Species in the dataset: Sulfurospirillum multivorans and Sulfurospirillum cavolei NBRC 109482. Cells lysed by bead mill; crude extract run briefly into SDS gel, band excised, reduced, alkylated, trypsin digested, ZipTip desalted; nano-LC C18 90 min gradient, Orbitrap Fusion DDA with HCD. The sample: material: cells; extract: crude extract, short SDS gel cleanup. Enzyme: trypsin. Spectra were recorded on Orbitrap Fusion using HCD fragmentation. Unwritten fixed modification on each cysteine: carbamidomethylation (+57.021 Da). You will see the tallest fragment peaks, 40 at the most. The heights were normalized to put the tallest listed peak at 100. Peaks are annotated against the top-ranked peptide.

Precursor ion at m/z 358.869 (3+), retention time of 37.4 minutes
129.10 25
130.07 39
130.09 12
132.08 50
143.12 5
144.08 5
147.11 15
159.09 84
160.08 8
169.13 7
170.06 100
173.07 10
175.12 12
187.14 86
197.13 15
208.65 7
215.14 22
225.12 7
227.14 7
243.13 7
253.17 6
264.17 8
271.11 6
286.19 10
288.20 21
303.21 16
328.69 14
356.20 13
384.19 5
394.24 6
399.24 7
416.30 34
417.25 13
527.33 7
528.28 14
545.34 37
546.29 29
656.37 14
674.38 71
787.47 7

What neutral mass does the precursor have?
That works out to 1073.585 Da: (m/z − 1.00728) × 3.

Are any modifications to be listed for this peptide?
No, there is none to report.

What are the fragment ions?
| m/z | ion |
|---|---|
| 147.11 | y1 |
| 303.21 | y2 |
| 416.30 | y3 |
| 208.65 | y3++ |
| 545.34 | y4 |
| 674.38 | y5 |
| 787.47 | y6 |
| 394.24 | y6++ |
| 129.10 | y1-H2O |
| 130.09 | y1-NH3 |
| 286.19 | y2-NH3 |
| 527.33 | y4-H2O |
| 264.17 | y4-H2O++ |
| 656.37 | y5-H2O |
| 328.69 | y5-H2O++ |
| 399.24 | internal-EIR |
| 528.28 | internal-EEIR |
| 159.09 | immonium W |

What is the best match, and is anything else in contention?
- WTLEEIRK (very strong, 99%)

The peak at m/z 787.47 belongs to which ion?
The signal at m/z 787.47 is annotated y6: the last 6 residues (LEEIRK), charge 1+.

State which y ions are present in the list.
y1, y2, y3, y4, y5 and y6.

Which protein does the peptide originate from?
DNA replication regulator (SMUL_1958, A0AA86APG1, Sulfurospirillum multivorans), residues 7 to 14.